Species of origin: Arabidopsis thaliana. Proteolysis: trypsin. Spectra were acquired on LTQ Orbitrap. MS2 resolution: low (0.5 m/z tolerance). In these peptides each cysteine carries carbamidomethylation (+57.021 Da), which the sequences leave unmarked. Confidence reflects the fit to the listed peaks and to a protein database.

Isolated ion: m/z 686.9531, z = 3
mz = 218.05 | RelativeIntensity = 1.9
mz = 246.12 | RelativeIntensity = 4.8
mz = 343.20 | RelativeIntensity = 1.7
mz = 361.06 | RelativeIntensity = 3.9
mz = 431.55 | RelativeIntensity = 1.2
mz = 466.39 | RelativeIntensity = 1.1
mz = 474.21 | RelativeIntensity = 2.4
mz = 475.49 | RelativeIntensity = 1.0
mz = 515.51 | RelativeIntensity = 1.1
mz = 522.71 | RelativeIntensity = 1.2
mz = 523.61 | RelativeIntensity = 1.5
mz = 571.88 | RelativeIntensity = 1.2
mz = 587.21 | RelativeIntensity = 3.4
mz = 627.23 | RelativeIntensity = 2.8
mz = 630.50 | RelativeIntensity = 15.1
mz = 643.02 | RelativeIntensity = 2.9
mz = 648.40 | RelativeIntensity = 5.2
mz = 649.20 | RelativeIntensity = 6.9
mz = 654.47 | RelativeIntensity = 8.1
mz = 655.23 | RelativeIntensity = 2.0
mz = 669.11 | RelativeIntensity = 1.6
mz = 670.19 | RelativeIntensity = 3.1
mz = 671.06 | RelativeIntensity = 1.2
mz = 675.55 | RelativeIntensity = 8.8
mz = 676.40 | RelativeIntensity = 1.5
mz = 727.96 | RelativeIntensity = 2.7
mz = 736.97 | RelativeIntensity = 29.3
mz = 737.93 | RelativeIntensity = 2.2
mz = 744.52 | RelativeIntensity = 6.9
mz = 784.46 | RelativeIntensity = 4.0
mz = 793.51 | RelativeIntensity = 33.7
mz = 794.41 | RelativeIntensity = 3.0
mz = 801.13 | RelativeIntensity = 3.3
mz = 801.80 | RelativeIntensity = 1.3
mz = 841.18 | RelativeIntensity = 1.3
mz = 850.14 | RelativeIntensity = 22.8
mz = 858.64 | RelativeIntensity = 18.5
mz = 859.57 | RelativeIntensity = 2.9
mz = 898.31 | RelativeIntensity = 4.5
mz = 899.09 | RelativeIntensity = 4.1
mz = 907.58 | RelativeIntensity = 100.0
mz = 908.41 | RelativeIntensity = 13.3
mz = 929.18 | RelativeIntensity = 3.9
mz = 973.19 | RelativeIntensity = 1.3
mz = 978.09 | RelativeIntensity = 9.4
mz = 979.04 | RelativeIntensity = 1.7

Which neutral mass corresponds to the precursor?
2057.837 Da [(m/z − 1.00728) × 3].

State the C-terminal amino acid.
Arginine [R].

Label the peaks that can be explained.
y12^2+	736.97
y13^2+	793.51
y14^2+	850.14
y15^2+	907.58
y16^3+	649.20
b2	246.12
b3	361.06
b4	474.21
b5	587.21
y11-H3PO4^2+	630.50
y11-H2O^2+	670.19
y13-H3PO4^2+	744.52
y13-H2O^2+	784.46
y14-H3PO4^2+	801.13
y15-H3PO4^2+	858.64
y15-H2O^2+	898.31
precursor-H3PO4^3+	654.47

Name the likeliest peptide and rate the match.
  NMDLLDSQLS(ph)DDDGRER (good, 95%)

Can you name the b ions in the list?
b2, b3, b4 and b5.

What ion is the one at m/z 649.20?
The ion y16^3+ gives the peak at m/z 649.20; it corresponds to the last 16 residues (MDLLDSQLSDDDGRER), charge 3+.

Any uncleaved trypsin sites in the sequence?
1, namely after R15.

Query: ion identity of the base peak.
The signal at m/z 907.58 corresponds to y15^2+, namely the last 15 residues (DLLDSQLSDDDGRER), charge 2+.